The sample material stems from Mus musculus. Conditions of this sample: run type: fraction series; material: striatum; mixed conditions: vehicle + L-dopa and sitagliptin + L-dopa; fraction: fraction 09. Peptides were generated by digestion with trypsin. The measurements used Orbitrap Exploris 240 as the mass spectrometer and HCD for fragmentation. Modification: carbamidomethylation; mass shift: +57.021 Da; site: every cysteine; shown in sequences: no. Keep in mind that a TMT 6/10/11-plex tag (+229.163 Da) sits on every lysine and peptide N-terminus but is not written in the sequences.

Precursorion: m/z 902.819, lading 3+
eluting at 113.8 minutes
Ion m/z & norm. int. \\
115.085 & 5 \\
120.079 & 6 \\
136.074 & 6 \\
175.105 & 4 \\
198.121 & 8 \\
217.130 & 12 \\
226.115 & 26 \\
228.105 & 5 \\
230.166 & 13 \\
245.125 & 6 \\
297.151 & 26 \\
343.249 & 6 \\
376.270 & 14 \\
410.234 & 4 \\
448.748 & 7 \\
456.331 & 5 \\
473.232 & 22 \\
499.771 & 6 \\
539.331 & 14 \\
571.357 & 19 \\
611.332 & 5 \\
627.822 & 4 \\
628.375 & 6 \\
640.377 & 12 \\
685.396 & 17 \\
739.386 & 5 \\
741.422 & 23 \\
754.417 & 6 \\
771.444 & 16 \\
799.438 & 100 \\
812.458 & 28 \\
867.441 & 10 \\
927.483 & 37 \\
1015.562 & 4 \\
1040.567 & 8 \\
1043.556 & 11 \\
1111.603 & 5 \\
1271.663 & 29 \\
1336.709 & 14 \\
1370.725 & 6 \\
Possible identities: {"ILDGGNPFLDVPQALN(deam)ATTYK": "99%"}
Modified residues: deamidation on N16
Monoisotopic mass: 2705.4682 Da
Bond coverage: 17 of 20
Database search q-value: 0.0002
Protein: PH and SEC7 domain-containing protein 2 (Psd2, Q6P1I6)
Protein positions: 492-512
Taxon: Mus musculus
Interpreted peaks: 120.079 immonium F, 136.074 immonium Y, 198.121 internal-PQ-CO, 217.130 internal-PF-CO, 226.115 internal-PQ, 230.166 tag ion, 245.125 internal-PF, 297.151 internal-PQA, 343.249 b_1, 376.270 y_1, 410.234 internal-PQAL, 456.331 b_2, 473.232 internal-PFLD, 539.331 y_2, 571.357 b_3, 611.332 y_9-H2O^2, 628.375 b_4, 640.377 y_3, 685.396 b_5, 741.422 y_4, 771.444 a_6, 799.438 b_6, 812.458 y_5, 927.483 y_6, 1015.562 a_8, 1040.567 y_7, 1043.556 b_8, 1111.603 y_8, 1271.663 b_10, 1336.709 y_10, 1370.725 b_11